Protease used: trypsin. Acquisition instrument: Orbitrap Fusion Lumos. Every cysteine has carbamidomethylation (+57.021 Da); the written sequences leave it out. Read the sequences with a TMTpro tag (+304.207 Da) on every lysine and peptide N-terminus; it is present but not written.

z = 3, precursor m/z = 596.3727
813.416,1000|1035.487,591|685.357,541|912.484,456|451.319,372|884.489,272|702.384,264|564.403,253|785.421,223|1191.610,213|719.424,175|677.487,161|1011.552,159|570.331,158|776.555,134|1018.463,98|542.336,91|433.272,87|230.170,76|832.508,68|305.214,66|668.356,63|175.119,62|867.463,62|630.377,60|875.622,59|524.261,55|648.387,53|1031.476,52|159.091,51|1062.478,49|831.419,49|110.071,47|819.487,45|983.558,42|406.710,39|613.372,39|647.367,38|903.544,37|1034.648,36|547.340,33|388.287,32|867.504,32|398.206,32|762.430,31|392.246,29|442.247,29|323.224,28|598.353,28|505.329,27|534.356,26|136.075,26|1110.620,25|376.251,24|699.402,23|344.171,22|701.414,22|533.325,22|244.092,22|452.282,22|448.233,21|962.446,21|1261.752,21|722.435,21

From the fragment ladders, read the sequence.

Precursor m/z 596.3727, charge 3+, neutral mass 1786.096 Da.

Stepping through the y ions from the C-terminus, beginning from water plus a proton (19.018):
y1 451.319: +432.301 = K(+304.21)
y2 564.403: +113.084 = L/I
y3 677.487: +113.084 = L/I
y4 776.555: +99.068 = V
y5 875.622: +99.067 = V
Remaining mass between the last y ion and MH+: 911.48 = an unassigned stretch

b series | from N-terminus | start H+ (1.007):
b1 376.251: +375.244 = A with the terminal +304.21
b2 433.272: +57.021 = G
b3 570.331: +137.059 = H
b4 685.357: +115.026 = D
b5 813.416: +128.059 = Q
b6 912.484: +99.068 = V
b7 1011.552: +99.068 = V
b8 1110.620: +99.068 = V
Remaining mass between the last b ion and MH+ - H2O: 658.47 = an unassigned stretch

We match the spectrum to AGHDQVVVLLK, calculated mass 1786.096 Da. These steps cannot tell L from I.

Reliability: very high, 99%
Explained peaks: y1 = 451.319, y2 = 564.403, y3 = 677.487, y4 = 776.555, y5 = 875.622, y9³⁺ = 452.282, b1 = 376.251, b2 = 433.272, b3 = 570.331, b4 = 685.357, b5 = 813.416, b6 = 912.484, b7 = 1011.552, b8 = 1110.620, b5-H2O²⁺ = 398.206, b6-NH3²⁺ = 448.233, a3 = 542.336, a5 = 785.421, a6 = 884.489, a7 = 983.558, int. DQ = 244.092, H immonium = 110.071, whole tag = 305.214
Probably mixed in: EITALAPSTM[Oxidation]K, 3+, precursor 596.01. Ions: b2 = 547.340, y2 = 598.353, b3 = 648.387, y3 = 699.402, b4 = 719.424, b5 = 832.508, b6 = 903.544